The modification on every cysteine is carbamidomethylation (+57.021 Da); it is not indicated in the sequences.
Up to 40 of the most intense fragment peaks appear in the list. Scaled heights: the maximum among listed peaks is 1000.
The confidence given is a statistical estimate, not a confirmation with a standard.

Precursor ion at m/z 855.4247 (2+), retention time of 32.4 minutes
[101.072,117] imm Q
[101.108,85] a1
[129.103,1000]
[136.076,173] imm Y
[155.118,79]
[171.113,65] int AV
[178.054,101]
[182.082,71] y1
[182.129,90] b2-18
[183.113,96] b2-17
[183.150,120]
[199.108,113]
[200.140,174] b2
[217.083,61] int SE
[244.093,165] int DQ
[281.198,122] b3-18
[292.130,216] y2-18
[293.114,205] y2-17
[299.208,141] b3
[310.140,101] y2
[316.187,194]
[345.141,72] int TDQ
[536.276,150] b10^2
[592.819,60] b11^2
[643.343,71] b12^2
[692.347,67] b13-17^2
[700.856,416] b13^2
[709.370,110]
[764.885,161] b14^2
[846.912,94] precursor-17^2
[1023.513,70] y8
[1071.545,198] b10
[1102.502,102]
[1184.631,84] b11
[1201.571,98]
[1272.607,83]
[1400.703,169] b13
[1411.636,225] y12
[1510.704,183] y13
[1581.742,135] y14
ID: KAVGSEDRLDITDQY
Confidence in the match: 0.99
Alternative assignments: -
Modified residues: none; Calculated monoisotopic mass: 1708.8268 Da; Share of listed intensity explained: 67%; Order not fixed by the main ion series: G4-D7, R8-D10

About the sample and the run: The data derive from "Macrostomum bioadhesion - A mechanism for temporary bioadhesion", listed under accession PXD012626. Taxon: Macrostomum lignano. Sample conditions: strain: DV1; material: tail tissue; extract: deglycosylated. Proteolytic enzyme: Lys-N. The peptide ions were fragmented by HCD; the mass spectrometer was Q Exactive.